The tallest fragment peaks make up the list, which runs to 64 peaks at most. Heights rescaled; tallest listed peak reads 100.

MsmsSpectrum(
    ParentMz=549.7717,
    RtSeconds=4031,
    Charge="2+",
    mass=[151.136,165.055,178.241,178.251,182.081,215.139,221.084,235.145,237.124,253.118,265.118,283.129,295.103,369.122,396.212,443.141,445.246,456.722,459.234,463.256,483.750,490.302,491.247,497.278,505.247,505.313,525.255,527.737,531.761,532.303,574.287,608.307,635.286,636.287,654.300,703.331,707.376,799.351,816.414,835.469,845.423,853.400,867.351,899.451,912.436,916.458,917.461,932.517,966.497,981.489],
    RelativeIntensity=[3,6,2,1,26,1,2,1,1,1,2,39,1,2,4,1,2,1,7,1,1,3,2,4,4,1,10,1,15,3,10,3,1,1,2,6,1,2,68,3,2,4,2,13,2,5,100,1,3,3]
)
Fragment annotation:
b_8	917.461
b_7	816.414
y_2	283.129
y_1	182.081
b_8-H2O	899.451
b_5	574.287
y_4	525.255
b_6	703.331
y_3	396.212
y_5	654.300
y_2-H2O	265.118
b_4	445.246
y_7-H2O	912.436
y_6-H2O	799.351
y_5-H2O	636.287
int(IT)	215.139
Proposed peptide: APLYEEITY - very high
Modifications: none | Formula: C52H75N9O17 | Theoretical neutral mass: 1097.5281 Da | Bond coverage: 5 of 8 | Organism: Homo sapiens | Neutral mass: 1097.529 Da | Order not fixed by the main ion series: A1-Y4

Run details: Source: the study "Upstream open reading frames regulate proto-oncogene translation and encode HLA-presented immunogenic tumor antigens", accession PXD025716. The sample was prepared from Homo sapiens. Experimental condition: material: CD34-enriched hematopoietic progenitor cells from mobilized blood; clinical group: benign (no hematological malignancy); extract: HLA class I peptides (W6/32 immunoaffinity); method: nano-LC-MS/MS, Orbitrap Fusion Lumos, CID, positive. The samples were not digested with a protease. Note that fragmentation was by CID.